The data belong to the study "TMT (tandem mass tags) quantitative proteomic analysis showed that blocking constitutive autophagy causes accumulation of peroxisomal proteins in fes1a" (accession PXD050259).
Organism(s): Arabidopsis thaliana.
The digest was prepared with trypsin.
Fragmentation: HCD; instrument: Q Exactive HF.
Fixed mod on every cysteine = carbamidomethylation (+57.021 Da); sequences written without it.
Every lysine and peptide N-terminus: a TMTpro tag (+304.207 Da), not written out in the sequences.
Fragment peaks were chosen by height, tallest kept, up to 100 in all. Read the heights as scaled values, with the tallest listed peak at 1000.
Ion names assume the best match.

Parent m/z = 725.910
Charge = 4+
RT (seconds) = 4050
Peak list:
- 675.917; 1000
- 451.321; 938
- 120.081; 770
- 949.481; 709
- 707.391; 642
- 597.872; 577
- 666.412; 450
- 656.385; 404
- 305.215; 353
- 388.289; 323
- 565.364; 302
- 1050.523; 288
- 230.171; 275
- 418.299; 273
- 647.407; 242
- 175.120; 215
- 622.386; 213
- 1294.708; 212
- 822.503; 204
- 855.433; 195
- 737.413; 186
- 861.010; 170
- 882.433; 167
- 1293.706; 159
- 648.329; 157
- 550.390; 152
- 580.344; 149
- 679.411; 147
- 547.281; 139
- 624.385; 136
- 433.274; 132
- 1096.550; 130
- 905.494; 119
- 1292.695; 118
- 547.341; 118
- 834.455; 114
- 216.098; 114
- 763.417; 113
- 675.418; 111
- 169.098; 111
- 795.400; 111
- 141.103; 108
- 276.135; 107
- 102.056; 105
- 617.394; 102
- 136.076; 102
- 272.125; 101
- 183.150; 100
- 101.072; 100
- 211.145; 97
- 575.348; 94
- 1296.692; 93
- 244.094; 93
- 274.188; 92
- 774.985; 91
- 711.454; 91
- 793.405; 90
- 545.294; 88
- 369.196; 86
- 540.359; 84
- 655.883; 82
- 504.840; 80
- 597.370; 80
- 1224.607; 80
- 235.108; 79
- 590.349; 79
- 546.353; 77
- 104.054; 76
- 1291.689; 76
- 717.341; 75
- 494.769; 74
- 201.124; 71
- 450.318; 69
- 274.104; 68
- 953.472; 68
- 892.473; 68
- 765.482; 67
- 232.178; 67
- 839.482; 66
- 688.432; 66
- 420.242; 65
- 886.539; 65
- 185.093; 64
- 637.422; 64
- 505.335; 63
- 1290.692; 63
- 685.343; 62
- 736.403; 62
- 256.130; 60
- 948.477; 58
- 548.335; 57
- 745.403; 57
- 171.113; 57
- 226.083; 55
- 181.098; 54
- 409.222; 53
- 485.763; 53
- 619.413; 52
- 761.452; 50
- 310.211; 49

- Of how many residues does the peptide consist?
  20 residues in total.

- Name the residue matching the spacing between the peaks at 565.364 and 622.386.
  Taking the difference yields 57.022, in agreement with glycine (G), residue mass 57.021.

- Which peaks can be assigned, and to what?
  y(1) 451.32; y(2) 565.36; y(3) 622.39; y(4) 737.41; y(9)^2 648.33; b(4)^2 504.84; b(5)^2 540.36; b(6)^2 597.87; b(7)^2 647.41; b(8)^2 675.92; b(10)^2 774.99; b(12)^2 861.01; y(2)-NH3 548.34; internal DVG 272.13; Imm-E 102.06; whole tag 305.22

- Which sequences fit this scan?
  KASLADVGVVGDLSNEDGNK
Reliability: 99%
Alternatives: n/a
Looks chimeric with: IEESADFQMGVTNK/3 at m/z 726.39, with b(2) 547.34; y(3) 666.41; b(4) 763.42; y(4) 765.48; y(5) 822.50; b(5) 834.46; b(6) 949.48; b(7) 1096.55; b(8) 1224.61